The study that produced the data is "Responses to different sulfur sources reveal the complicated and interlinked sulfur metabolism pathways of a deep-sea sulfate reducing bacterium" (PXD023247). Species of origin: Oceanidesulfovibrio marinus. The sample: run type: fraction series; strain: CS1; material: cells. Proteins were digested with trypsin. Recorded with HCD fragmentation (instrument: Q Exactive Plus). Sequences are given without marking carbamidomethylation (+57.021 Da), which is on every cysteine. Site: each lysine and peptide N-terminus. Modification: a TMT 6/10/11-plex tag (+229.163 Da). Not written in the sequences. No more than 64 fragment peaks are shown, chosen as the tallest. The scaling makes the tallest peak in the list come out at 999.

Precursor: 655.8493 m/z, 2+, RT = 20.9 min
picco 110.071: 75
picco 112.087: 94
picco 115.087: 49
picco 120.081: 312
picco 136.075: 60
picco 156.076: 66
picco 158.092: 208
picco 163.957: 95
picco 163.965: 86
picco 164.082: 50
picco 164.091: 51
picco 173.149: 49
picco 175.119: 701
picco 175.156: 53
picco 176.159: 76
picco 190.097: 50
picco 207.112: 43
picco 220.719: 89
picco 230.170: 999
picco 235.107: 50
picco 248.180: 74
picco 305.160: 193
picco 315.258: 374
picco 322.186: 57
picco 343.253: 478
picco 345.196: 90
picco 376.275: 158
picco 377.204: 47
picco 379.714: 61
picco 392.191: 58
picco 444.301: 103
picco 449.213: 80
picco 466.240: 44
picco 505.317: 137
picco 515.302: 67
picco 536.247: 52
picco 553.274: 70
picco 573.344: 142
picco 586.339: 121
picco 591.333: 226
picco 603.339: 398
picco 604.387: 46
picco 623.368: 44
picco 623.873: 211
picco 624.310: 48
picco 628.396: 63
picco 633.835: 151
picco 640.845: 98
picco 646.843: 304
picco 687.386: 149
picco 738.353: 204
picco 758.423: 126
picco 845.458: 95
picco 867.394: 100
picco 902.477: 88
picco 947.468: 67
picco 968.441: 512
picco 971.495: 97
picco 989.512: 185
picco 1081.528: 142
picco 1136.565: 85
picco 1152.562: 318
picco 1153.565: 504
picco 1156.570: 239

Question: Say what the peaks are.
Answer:
* 175.119 = y1 +R
* 322.186 = y2 +F
* 466.240 = y4 +GS
* 553.274 = y5 +S
* 624.310 = y6 +A
* 738.353 = y7 +N
* 867.394 = y8 +E
* 968.441 = y9 +T
* 343.253 = b1 +I
* 444.301 = b2 +T
* 573.344 = b3 +E
* 687.386 = b4 +N
* 758.423 = b5 +A
* 845.458 = b6 +S
* 902.477 = b7 +G
* 989.512 = b8 +S
* 158.092 = y1-NH3
* 305.160 = y2-NH3
* 392.191 = y3-NH3
* 449.213 = y4-NH3
* 536.247 = y5-NH3
* 971.495 = b8-H2O
* 315.258 = a1
* 646.843 = precursor-H2O++
* 207.112 = internal SF-CO
* 235.107 = internal SF
* 112.087 = imm R-NH3
* 120.081 = imm F
* 230.170 = cleaved tag

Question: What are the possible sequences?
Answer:
1. ITENASGSFR, very strong, 99%

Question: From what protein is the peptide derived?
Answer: histidine kinase (E8L03_19945, A0ABX6NN41), residues 278 to 287 (not unique: other genes encoding it, 1).

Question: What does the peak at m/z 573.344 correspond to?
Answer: Identity of m/z 573.344: b3 - the first 3 residues (ITE), charge 1+.